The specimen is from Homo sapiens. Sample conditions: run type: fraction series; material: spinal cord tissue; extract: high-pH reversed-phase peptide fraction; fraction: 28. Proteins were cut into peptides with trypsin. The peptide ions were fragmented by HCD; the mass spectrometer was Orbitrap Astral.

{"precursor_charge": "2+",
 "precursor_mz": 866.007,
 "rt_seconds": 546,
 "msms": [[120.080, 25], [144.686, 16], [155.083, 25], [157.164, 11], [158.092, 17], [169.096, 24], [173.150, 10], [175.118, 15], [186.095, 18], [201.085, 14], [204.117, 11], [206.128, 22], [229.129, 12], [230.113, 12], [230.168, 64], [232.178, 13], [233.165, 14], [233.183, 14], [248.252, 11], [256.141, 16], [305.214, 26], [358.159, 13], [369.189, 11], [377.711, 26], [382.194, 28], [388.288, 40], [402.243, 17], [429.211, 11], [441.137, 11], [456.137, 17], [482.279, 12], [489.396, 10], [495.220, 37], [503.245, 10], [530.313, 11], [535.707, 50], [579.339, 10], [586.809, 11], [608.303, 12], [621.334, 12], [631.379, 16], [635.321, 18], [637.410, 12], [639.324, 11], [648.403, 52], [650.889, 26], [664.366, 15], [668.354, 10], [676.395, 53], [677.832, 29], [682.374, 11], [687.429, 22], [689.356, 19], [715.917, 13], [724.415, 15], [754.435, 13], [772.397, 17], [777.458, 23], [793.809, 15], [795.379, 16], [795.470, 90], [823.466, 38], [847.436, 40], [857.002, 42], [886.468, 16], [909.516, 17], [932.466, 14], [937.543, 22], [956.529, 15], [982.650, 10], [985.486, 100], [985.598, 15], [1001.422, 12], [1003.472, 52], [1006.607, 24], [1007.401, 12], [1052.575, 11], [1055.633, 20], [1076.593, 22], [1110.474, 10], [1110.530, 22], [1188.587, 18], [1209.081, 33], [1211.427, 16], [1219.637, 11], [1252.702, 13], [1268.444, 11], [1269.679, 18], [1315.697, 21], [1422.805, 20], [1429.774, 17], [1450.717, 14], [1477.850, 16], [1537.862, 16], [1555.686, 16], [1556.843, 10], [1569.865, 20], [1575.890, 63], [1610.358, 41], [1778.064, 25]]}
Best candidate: [Acetyl]-SNK[TMTpro]FLGTWK[TMTpro], probability 0.95
Modifications: acetylation on the N-terminus, a TMTpro tag on K3 and a TMTpro tag on K9
Formula: C69[13C]14H129N15[15N]4O20
Share of listed intensity explained: 19%
Organism: Homo sapiens
Neutral mass: 1729.999 Da
Residues the ladder does not order: S1-K3, G6-T7, W8-K9
Explained peaks:
| m/z | ion |
|---|---|
| 795.470 | y4 |
| 676.395 | b3 |
| 648.403 | a3 |
| 857.002 | p-H2O^2+ |
| 823.466 | b4 |
| 305.214 | tag ion |
| 120.080 | immonium F |
| 777.458 | y4-H2O |
| 1076.593 | b7-H2O |
| 1055.633 | y6 |
| 637.410 | y2 |